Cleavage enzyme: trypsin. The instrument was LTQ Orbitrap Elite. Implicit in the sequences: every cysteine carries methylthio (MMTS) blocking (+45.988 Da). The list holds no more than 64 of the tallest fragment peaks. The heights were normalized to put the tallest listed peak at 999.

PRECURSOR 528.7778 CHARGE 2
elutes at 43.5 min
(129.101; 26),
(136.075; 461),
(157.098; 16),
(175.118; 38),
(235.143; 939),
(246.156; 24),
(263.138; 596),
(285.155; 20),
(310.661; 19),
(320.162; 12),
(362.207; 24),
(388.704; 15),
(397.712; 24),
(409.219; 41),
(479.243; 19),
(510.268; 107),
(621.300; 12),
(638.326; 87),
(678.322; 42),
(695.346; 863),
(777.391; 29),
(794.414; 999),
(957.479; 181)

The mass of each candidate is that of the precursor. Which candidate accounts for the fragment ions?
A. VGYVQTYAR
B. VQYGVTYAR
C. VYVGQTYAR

Candidate C: VYVGQTYAR. Matched ions (b and y): 9 for A, 6 for B and 12 for C.

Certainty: 99%
What each peak is: y1 175.12, y2 246.16, y3 409.22, y4 510.27, y5 638.33, y6 695.35, y7 794.41, y7^2+ 397.71, y8 957.48, y8^2+ 479.24, b2 263.14, b3 362.21, y5-NH3 621.30, y5-H2O^2+ 310.66, y6-NH3 678.32, y7-NH3 777.39, y7-H2O^2+ 388.70, a2 235.14, int(VG-CO) 129.10, int(VG) 157.10, int(VGQ) 285.16, int(YVG) 320.16, immonium Y 136.08